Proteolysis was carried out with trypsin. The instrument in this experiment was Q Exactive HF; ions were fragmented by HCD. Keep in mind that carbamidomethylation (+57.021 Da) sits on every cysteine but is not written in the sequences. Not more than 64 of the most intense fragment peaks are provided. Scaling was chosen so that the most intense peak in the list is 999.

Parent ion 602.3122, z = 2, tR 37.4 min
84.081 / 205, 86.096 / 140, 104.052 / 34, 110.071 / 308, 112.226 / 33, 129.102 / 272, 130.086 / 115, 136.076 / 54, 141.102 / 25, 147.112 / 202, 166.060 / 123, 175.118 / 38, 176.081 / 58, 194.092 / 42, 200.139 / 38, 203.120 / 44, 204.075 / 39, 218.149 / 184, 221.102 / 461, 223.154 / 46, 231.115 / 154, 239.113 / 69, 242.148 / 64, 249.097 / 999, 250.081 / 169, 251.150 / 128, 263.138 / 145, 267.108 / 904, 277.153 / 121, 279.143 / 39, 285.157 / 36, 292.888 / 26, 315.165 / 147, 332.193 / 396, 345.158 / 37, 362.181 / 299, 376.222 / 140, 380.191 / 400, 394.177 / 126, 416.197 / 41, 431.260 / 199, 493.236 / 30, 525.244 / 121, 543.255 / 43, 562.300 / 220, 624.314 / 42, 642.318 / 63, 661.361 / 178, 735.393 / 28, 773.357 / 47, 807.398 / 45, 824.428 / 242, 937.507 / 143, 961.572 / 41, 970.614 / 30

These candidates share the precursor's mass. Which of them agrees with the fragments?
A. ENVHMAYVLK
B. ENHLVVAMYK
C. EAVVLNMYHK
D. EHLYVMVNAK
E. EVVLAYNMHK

It is D, EHLYVMVNAK. Count the b and y ions that match: 1 for A, 1 for B, 1 for C, 13 for D and 1 for E.

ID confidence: very strong
Peak annotations: {"y1": 147.112, "y2": 218.149, "y3": 332.193, "y4": 431.260, "y5": 562.300, "y6": 661.361, "y7": 824.428, "y8": 937.507, "b2": 267.108, "b3": 380.191, "b4": 543.255, "b5": 642.318, "b6": 773.357, "y1-18": 129.102, "y1-17": 130.086, "y2-18": 200.139, "y3-17": 315.165, "y7-17": 807.398, "b2-18": 249.097, "b3-18": 362.181, "b4-18": 525.244, "b5-18": 624.314, "a2": 239.113, "int(VM-28)": 203.120, "int(HL-28)": 223.154, "int(VM)": 231.115, "int(HL)": 251.150, "int(YV)": 263.138, "int(LY)": 277.153, "int(VNA)": 285.157, "int(MVN)": 345.158, "int(LYV)": 376.222, "int(YVM)": 394.177, "int(MVNA)": 416.197, "imm. K-17": 84.081, "imm. L/I": 86.096, "imm. M": 104.052, "imm. H": 110.071, "imm. Y": 136.076}